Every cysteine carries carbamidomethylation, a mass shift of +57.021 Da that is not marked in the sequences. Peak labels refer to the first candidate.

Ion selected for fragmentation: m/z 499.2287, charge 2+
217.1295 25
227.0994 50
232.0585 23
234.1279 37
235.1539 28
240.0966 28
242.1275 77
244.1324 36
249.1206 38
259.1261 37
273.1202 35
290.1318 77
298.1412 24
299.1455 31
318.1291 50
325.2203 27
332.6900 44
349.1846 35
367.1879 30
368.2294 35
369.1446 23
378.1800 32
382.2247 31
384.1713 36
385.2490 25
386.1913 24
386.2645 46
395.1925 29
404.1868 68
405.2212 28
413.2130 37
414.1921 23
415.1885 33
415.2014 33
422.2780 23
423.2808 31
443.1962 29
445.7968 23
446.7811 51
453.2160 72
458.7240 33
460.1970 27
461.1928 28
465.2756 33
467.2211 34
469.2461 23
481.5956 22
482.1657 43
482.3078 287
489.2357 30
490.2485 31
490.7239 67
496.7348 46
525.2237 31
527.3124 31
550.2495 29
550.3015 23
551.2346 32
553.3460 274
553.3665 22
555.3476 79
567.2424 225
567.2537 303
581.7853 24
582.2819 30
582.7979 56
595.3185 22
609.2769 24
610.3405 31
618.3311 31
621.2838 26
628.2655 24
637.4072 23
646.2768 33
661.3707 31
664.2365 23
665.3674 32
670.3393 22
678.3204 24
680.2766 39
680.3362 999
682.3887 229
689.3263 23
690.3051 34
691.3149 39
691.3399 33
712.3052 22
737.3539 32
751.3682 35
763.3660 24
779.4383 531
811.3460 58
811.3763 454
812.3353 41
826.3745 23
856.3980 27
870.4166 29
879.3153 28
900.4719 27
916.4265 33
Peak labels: y2-NH3 at 273.12 | a2 at 290.13 | b2 at 318.13 | y3 at 404.19 | precursor-NH3++ at 490.72 | y4 at 567.25 | y5 at 680.34 | b5-H2O at 690.31 | y6 at 811.38
Possible peptides: {"WMLYNDR": 0.95}
PTMs: none
Theoretical neutral mass: 996.4487 Da
Precursor mass error: -5.9 ppm
Explained intensity: 32%
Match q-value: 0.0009
Protein match: Methane oxygenase, PmoA family (CCNA_01600, A0A0H3C711)
Location: 259-265
Species: Caulobacter vibrioides
Residues whose order the peaks leave open: N5-R7

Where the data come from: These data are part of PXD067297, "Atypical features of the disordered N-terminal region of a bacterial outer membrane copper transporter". The sample derives from Caulobacter vibrioides NA1000. Conditions of this sample: strain: NA1000; medium: PYE. For digestion, trypsin was used. Mass spectrometer used: timsTOF Pro.